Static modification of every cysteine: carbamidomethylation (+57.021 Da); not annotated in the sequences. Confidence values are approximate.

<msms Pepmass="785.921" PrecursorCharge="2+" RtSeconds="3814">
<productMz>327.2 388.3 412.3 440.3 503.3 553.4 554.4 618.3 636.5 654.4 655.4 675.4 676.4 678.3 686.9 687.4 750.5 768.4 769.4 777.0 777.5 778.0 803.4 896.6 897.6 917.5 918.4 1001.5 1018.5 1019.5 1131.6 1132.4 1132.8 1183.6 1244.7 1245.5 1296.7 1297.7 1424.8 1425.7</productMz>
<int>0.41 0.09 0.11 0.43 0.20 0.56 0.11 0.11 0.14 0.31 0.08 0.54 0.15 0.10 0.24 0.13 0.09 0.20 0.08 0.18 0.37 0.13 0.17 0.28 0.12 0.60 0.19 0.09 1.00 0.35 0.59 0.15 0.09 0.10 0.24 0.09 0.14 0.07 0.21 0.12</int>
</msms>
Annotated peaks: 388.3 y3, 503.3 y4, 618.3 y5, 675.4 y6, 803.4 y7, 917.5 y8, 1018.5 y9, 1131.6 y10, 1244.7 y11, 686.9 y12^2, 327.2 b3, 440.3 b4, 553.4 b5, 654.4 b6, 768.4 b7, 896.6 b8, 1183.6 b11, 1296.7 b12, 1424.8 b13, 1001.5 y9-NH3, 636.5 b6-H2O, 750.5 b7-H2O, 412.3 a4, 777.0 p-H2O^2, 554.4 b5+i, 655.4 b6+i, 676.4 y6+i, 769.4 b7+i, 897.6 b8+i, 918.4 y8+i, 1019.5 y9+i, 1132.4 y10+i, 1245.5 y11+i, 1297.7 b12+i, 1425.7 b13+i
Assignment: VVQIITNQGDDLQK
Estimated probability: 99%
PTMs: none
Formula: C67H115N19O24
Explained intensity: 91%
Backbone bonds with an ion: 12 of 13
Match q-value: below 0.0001
Source protein: AP-2 complex subunit alpha (AB1Y20_018415, A0AB34JRK4)
Precursor neutral mass: 1569.827 Da

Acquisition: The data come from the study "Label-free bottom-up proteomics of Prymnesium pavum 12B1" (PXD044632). Sample from Prymnesium parvum. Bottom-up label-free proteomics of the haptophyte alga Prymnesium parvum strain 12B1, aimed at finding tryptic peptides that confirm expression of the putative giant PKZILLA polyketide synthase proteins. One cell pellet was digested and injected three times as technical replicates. The sample: strain: 12B1; material: lyophilized cell pellet; extract: tryptic peptides (urea/SDS lysate). Protease: trypsin. Instrument and fragmentation method: Orbitrap Fusion, CID. Fragments were measured at unit resolution, so match them within 0.5 m/z.